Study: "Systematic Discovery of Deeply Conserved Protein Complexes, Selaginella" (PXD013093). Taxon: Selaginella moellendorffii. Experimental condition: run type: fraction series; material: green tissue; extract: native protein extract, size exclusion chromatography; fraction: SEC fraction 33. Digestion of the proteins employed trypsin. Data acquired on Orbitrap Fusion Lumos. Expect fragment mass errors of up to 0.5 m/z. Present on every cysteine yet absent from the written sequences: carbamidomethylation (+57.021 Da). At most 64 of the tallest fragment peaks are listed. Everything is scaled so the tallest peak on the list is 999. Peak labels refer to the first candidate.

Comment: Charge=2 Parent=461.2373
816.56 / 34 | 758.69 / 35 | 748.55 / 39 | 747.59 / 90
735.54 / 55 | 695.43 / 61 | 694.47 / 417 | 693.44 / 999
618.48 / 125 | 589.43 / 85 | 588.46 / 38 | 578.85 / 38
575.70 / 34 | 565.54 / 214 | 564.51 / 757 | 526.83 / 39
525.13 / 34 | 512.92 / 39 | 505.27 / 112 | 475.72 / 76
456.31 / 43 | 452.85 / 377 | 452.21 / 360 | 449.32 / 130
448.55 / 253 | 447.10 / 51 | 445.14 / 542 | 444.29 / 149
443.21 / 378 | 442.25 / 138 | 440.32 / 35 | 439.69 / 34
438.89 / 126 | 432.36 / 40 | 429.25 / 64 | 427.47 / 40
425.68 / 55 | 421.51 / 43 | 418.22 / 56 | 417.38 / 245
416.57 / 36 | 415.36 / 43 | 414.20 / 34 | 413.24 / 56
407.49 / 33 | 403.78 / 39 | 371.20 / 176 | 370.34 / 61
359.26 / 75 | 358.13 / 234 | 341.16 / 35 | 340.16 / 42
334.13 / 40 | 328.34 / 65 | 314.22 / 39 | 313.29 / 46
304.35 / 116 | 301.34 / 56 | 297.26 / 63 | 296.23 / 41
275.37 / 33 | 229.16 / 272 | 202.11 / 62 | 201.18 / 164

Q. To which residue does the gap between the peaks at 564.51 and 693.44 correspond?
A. The step is 128.93; glutamate (E) has residue mass 129.04 and matches it.

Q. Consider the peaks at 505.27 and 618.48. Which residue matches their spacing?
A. The difference is 113.21, which corresponds to leucine or isoleucine (L/I), residue mass 113.08.

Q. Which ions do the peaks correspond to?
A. y2 304.35, y3 417.38, y4 564.51, y5 693.44, b2 229.16, b3 358.13, b4 505.27, b5 618.48, b6 747.59, a2 201.18, precursor-H2O++ 452.21, b3 13C 359.26, y3 13C 418.22, y4 13C 565.54, y5 13C 694.47, b6 13C 748.55

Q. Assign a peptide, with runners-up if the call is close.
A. DLEFIER - near certain

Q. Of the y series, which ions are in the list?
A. y2, y3, y4 and y5.